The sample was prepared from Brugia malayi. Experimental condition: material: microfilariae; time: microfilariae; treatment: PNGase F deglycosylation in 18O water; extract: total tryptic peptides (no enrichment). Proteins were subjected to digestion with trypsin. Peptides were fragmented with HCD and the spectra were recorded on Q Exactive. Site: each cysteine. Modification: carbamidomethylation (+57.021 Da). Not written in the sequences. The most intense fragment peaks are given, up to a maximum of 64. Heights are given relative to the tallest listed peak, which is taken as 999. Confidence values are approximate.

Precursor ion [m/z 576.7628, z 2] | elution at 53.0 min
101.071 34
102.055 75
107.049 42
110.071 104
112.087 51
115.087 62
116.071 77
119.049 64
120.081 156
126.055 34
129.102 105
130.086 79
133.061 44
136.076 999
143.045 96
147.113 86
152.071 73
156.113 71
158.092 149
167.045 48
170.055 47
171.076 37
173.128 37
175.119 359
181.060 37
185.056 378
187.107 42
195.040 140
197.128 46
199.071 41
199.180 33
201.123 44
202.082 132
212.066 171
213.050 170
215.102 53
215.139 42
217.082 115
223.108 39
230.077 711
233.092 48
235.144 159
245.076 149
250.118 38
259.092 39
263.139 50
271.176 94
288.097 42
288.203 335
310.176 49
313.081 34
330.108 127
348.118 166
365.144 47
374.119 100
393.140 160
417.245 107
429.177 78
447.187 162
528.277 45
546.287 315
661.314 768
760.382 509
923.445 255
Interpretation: DNYVDEELR
Est. probability: 99%
Chemical formula: C48H73N13O20; Precursor error: +1.4 ppm; Share of listed intensity explained: 68%; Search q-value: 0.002; Source protein: Bm10631 (17DIII, Q71TT6); Location: 83-91
Peak identities: 136.076 Y immonium, 661.314 y5, 230.077 b2, 760.382 y6, 175.119 y1, 288.203 y2, 546.287 y4, 923.445 y7, 212.066 b2-H2O, 213.050 b2-NH3, 393.140 b3, 235.144 int YV-CO, 158.092 y1-NH3, 245.076 int DE, 202.082 a2, 217.082 int DE-CO, 417.245 y3, 374.119 int DEE, 271.176 y2-NH3, 102.055 E immonium, 215.102 int VD, 112.087 R-NH3 immonium, 263.139 int YV, 365.144 a3, 528.277 y4-H2O, 187.107 int VD-CO, 259.092 int EE